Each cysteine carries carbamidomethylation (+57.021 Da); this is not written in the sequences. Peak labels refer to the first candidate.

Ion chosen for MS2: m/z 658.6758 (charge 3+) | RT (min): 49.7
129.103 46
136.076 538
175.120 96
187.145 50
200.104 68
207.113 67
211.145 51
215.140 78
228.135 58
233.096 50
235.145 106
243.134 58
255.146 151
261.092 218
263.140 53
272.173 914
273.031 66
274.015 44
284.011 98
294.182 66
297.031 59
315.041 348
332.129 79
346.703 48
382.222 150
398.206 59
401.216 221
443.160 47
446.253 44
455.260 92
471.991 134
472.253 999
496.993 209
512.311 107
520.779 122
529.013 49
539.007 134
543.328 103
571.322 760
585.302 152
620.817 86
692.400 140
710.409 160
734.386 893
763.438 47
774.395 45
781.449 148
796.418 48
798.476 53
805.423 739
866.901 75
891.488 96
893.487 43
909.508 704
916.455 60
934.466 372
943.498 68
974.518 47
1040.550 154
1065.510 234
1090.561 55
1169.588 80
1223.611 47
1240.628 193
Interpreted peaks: 175.120 is y(1) +R | 272.173 is y(2) +P | 401.216 is y(3) +E | 472.253 is y(4) +A | 571.322 is y(5) +V | 734.386 is y(6) +Y | 805.423 is y(7) +A | 934.466 is y(8) +E | 1065.510 is y(9) +M | 211.145 is b(2) +LP | 512.311 is b(5) +LTS | 710.409 is b(7) +PT | 781.449 is b(8) +A | 909.508 is b(9) +Q | 1040.550 is b(10) +M | 1169.588 is b(11) +E | 1240.628 is b(12) +A | 255.146 is y(2)-NH3 | 916.455 is y(8)-H2O | 692.400 is b(7)-H2O | 763.438 is b(8)-H2O | 1223.611 is b(12)-NH3 | 187.145 is internal-LT-CO | 200.104 is internal-AQ | 215.140 is internal-LT | 233.096 is internal-ME-CO | 235.145 is internal-YV-CO | 261.092 is internal-ME | 263.140 is internal-YV | 332.129 is internal-MEA | 398.206 is internal-PTAQ | 136.076 is immonium Y
Suggested sequence: LPLTSPTAQMEAYVAEPR
Confidence: high, 95%
Modifications: none; Theoretical neutral mass: 1972.9928 Da; Precursor error: +6.5 ppm; From protein: NHS-like protein 2 (NHSL2, Q5HYW2); Species: Homo sapiens; Neutral mass: 1973.006 Da; Residues whose order the peaks leave open: L1-P2, L3-S5, P6-T7

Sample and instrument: Sample origin: Homo sapiens. Acquired with HCD fragmentation.